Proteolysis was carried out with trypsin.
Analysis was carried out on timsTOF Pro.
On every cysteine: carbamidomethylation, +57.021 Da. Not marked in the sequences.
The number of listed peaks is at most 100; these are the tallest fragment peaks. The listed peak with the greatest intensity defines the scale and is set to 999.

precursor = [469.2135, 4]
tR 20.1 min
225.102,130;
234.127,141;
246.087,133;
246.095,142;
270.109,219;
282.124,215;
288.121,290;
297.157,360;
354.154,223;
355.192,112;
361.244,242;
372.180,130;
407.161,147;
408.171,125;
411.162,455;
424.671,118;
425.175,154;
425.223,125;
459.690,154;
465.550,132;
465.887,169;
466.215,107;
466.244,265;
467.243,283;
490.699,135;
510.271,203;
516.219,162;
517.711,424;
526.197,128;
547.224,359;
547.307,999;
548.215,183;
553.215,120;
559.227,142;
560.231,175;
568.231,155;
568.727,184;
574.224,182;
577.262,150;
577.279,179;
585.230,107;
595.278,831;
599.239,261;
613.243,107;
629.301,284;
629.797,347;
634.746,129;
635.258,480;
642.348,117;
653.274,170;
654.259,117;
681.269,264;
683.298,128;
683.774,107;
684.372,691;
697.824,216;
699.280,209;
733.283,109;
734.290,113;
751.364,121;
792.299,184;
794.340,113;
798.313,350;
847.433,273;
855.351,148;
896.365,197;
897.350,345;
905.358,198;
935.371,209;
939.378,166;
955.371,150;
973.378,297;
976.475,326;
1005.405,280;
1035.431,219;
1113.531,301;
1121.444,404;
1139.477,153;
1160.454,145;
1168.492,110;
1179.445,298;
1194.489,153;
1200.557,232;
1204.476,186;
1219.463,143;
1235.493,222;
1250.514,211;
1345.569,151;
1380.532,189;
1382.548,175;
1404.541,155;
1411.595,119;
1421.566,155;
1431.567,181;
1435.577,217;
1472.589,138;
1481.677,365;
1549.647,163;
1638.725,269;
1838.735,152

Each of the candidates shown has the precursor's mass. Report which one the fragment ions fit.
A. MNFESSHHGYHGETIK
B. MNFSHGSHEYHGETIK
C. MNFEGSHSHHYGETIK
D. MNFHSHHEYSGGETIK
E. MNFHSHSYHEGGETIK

(B)

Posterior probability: 99%
Ions assigned:
361.244 y3
547.307 y5
684.372 y6
847.433 y7
976.475 y8
1113.531 y9
1200.557 y10
629.301 y11 2+
697.824 y12 2+
465.550 y12 3+
1481.677 y13
246.087 b2
599.239 b5-H2O
683.774 b12-H2O 2+
855.351 b15-H2O 2+
270.109 internal GET-H2O
288.121 internal GET
411.162 internal GSHE
425.175 internal HGET
465.887 y12 3+ 13C